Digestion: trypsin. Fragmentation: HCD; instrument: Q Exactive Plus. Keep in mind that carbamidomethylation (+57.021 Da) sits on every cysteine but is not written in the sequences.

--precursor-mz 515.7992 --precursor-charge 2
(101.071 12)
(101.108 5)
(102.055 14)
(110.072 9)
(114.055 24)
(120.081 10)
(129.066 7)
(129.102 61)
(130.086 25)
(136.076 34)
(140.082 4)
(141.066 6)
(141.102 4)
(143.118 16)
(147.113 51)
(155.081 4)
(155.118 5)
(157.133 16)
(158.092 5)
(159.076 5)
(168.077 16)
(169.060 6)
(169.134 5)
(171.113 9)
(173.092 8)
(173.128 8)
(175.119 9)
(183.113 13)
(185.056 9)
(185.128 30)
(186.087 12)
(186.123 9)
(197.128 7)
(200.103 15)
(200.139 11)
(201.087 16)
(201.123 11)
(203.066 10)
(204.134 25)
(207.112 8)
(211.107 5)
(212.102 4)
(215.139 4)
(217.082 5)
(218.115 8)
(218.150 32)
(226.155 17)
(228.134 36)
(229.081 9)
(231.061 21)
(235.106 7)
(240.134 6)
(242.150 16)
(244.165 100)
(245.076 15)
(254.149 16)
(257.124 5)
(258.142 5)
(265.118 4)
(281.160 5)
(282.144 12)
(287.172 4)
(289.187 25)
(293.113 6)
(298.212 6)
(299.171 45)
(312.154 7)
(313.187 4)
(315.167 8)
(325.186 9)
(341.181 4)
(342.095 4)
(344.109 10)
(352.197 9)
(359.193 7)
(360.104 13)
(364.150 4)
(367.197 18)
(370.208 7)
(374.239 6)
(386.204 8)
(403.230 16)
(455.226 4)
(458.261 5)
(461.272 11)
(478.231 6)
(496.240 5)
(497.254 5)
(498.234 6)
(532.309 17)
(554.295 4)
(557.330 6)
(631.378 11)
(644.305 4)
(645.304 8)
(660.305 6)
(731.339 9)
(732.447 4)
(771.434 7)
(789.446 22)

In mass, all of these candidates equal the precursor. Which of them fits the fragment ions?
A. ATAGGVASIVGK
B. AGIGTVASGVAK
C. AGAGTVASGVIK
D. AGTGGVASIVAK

B
Matched ions (b and y): 3 for A, 10 for B, 4 for C and 3 for D.

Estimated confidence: 0.99
Fragment annotation:
ion	m/z
a2	101.071
Imm-K	101.108
b2	129.066
y1-H2O	129.102
y1-NH3	130.086
y1	147.113
y2-H2O	200.139
y2-NH3	201.123
y2	218.150
internal GIG	228.134
b3	242.150
y6-NH3 2+	258.142
b4-H2O	281.160
b4	299.171
internal VASG	315.167
internal TVAS	359.193
y4	374.239
y5	461.272
y6	532.309
y7	631.378
y9-H2O	771.434
y9	789.446